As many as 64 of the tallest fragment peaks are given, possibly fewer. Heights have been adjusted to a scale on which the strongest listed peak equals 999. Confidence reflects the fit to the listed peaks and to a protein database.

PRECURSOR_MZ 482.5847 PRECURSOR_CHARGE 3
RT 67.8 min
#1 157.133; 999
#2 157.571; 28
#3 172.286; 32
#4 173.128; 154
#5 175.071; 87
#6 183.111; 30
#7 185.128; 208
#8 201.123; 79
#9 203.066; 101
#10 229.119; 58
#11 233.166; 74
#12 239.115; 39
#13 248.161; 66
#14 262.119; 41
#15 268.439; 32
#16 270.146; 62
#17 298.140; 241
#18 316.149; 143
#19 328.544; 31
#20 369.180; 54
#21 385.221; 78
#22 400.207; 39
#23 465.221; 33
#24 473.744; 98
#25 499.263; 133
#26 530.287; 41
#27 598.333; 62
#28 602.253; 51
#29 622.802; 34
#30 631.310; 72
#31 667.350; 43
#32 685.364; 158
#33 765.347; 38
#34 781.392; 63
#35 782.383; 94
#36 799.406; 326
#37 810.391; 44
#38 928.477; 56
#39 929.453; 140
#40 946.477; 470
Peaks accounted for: 248.161 -> y2 +TK | 385.221 -> y3 +H | 499.263 -> y4 +N | 598.333 -> y5 +V | 685.364 -> y6 +S | 799.406 -> y7 +N | 400.207 -> y7²⁺ | 946.477 -> y8 +F | 473.744 -> y8²⁺ | 530.287 -> y9²⁺ +I | 631.310 -> y11²⁺ +DS | 185.128 -> b2 +AL | 667.350 -> y6-H2O | 781.392 -> y7-H2O | 782.383 -> y7-NH3 | 929.453 -> y8-NH3 | 622.802 -> y11-NH3²⁺ | 369.180 -> b4-H2O | 157.133 -> a2 | 173.128 -> internal SI-CO | 175.071 -> internal DS-CO | 183.111 -> internal SI-H2O | 201.123 -> internal SI | 203.066 -> internal DS | 229.119 -> internal LD | 239.115 -> internal HT | 262.119 -> internal FN | 298.140 -> internal LDS-H2O | 316.149 -> internal LDS
Matches:
1) ALDSIFNSVNHTK - very strong, 99%
Calculated monoisotopic mass: 1444.7310 Da | Precursor error: +0.8 ppm | Cleavages seen: 9 of 12 | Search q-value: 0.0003 | Neutral mass: 1444.732 Da | Residues whose order the peaks leave open: A1-L2, D3-S4, T12-K13

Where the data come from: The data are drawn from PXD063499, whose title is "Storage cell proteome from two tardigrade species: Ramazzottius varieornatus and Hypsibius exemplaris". The study covers Ramazzottius varieornatus and Hypsibius exemplaris. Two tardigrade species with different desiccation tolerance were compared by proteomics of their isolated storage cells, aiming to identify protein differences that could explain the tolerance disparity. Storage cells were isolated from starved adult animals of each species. The sample: material: storage cells; treatment: starved 48 h. Enzymatic digestion was performed using trypsin. Measured on Orbitrap Exploris 480 (HCD).